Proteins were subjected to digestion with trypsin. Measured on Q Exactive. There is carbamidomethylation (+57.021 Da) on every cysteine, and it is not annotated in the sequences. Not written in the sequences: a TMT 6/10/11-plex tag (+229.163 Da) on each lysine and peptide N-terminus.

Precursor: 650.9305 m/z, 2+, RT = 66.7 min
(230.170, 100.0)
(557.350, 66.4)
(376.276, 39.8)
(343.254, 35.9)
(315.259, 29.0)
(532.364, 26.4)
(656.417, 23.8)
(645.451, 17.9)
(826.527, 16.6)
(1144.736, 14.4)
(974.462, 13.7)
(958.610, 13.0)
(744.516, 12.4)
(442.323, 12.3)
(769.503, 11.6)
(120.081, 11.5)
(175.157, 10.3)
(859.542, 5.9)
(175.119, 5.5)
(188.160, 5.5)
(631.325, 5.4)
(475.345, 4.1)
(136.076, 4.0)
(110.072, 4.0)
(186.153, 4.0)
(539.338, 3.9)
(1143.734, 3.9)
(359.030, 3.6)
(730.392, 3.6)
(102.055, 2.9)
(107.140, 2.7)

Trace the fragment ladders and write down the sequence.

With m/z 650.9305 and charge 2+, the precursor has a neutral mass of 1299.846 Da.

y series read C-terminus first; origin at water plus a proton (19.018):
y1 376.276: +357.258 = K(+229.16)
y2 475.345: +99.069 = V
y3 532.364: +57.019 = G
y4 645.451: +113.087 = L/I
y5 744.516: +99.065 = V
y6 859.542: +115.026 = D
y7 958.610: +99.068 = V
Subtracting the last y ion from MH+: 342.24 = L/I with the terminal +229.16

b series (read from the N-terminus; start 1.007, a proton):
b1 343.254: +342.247 = L/I with the terminal +229.16
b2 442.323: +99.069 = V
b3 557.350: +115.027 = D
b4 656.417: +99.067 = V
b5 769.503: +113.086 = L/I
b6 826.527: +57.024 = G
From the final b ion to the full peptide (MH+, water subtracted): 456.32 = a gap (could be K(+229.16) + V, in either order)

IVDVLGVK matches; calculated mass 1299.853 Da. The mass differences alone cannot distinguish L from I.

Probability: 99%
Assignments:
mz,ion
230.170,intact tag
557.350,b3
376.276,y1
343.254,b1
315.259,a1
532.364,y3
656.417,b4
645.451,y4
826.527,b6
958.610,y7
744.516,y5
442.323,b2
769.503,b5
859.542,y6
475.345,y2
539.338,b3-H2O